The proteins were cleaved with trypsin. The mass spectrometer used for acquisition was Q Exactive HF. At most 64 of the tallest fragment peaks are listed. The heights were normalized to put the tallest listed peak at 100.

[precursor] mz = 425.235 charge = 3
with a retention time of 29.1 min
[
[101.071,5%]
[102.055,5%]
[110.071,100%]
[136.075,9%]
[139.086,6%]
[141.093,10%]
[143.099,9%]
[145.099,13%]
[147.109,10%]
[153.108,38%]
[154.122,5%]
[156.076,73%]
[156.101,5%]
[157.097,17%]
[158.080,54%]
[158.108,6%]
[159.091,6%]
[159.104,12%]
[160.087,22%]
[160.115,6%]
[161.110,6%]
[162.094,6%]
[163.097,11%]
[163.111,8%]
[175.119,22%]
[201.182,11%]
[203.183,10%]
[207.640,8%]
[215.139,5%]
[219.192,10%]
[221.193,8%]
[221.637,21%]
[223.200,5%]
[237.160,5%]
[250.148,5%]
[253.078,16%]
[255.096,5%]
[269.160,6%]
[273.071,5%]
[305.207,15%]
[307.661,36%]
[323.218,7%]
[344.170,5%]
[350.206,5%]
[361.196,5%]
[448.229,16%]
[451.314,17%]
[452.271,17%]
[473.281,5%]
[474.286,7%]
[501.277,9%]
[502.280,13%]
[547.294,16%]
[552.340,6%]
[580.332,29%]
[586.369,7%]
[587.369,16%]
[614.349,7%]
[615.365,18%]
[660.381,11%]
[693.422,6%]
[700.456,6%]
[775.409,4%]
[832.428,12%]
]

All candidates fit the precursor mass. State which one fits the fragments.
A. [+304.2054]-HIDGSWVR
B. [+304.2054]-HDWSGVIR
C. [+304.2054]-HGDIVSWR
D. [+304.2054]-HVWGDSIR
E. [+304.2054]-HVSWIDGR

C ([+304.2054]-HGDIVSWR).

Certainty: 99%
Annotation:
110.071 Imm-H
307.661 b3 2+
175.119 y1
221.637 b1 2+
547.294 y4
448.229 y3
832.428 y7
660.381 y5
159.091 Imm-W
250.148 b2 2+
361.196 y2
344.170 y2-NH3
775.409 y6